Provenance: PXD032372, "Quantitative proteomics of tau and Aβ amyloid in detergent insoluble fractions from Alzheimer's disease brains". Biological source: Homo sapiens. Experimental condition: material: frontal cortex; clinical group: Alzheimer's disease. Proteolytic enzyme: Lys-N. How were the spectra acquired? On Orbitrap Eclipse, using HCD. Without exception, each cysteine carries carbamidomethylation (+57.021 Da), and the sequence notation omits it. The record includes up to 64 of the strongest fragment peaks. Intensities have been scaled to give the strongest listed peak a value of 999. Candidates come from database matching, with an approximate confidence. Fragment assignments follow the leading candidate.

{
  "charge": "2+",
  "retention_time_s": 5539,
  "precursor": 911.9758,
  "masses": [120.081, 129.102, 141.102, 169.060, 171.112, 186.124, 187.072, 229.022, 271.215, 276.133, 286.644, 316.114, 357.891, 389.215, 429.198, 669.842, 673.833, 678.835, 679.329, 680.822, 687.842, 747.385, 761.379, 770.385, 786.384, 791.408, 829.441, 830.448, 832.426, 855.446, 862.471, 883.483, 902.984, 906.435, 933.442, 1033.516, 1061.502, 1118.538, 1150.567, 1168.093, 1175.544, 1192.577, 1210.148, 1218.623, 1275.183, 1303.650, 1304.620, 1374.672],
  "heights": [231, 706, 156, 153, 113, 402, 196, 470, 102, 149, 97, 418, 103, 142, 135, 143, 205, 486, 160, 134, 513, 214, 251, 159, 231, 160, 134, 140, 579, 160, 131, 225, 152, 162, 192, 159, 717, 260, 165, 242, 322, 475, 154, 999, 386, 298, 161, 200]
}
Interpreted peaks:
187.07,b2
316.11,b3
429.20,b4
786.38,b7
933.44,b8
1061.50,b9
1118.54,b10
1175.54,b11
1303.65,b12
1374.67,b13
687.84,b13^2+
761.38,b14^2+
169.06,b2-H2O
678.84,b13-H2O^2+
679.33,b13-NH3^2+
902.98,precursor-H2O^2+
276.13,int. AFG
120.08,Imm-F
Ranking:
  [Acetyl]-SGELSNRFQGGKAFGLL - 0.99
Molecular formula: C81H127N23O25; Calculated monoisotopic mass: 1821.9373 Da; Precursor mass error: -0.2 ppm; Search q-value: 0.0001; Protein: Allograft inflammatory factor 1-like (AIF1L, Q9BQI0); Location: 2-18; Taxon: Homo sapiens; Observed mass: 1821.937 Da; Order not fixed by the main ion series: S1-G2, S5-R7, G15-L17